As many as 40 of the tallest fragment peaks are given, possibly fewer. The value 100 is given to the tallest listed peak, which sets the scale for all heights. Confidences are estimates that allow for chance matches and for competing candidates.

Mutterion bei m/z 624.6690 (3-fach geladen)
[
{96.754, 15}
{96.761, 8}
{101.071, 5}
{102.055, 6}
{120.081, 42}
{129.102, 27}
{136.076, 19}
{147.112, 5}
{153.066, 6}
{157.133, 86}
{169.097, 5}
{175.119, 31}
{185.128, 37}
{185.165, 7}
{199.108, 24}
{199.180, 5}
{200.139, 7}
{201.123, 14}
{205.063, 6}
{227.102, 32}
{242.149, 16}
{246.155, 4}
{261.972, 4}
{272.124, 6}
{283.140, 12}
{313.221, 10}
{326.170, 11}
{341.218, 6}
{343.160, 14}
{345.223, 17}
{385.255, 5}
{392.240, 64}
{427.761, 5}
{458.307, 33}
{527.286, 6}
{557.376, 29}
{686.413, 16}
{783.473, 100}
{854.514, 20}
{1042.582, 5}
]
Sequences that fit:
- AIGVDAVGM[Oxidation]STAPEVIVAR, probability 99%
Formula: C80H138N22O27S
Calculated monoisotopic mass: 1870.9822 Da
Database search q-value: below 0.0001
Measured neutral mass: 1870.985 Da
Residues the ladder does not order: A1-I2, D5-A6, V7-M9, S10-T11
What each peak is: 102.055 E immonium | 157.133 a2+ | 169.097 internal AP | 175.119 y1+ | 185.128 b2+ | 199.108 internal PE-CO | 205.063 internal GM[Oxidation] | 227.102 internal PE | 242.149 b3+ | 246.155 y2+ | 272.124 internal GVD | 313.221 a4+ | 326.170 internal PEV | 341.218 b4+ | 343.160 internal GVDA | 345.223 y3+ | 392.240 y7++ | 427.761 y8++ | 458.307 y4+ | 527.286 b6+ | 557.376 y5+ | 686.413 y6+ | 783.473 y7+ | 854.514 y8+ | 1042.582 y10+

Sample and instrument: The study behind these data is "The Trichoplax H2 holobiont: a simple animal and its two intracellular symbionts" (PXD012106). Sample organism: Trichoplax sp. H2. Sample details: material: whole animals. Peptides were generated by digestion with trypsin. MS/MS on Q Exactive, fragmentation by HCD.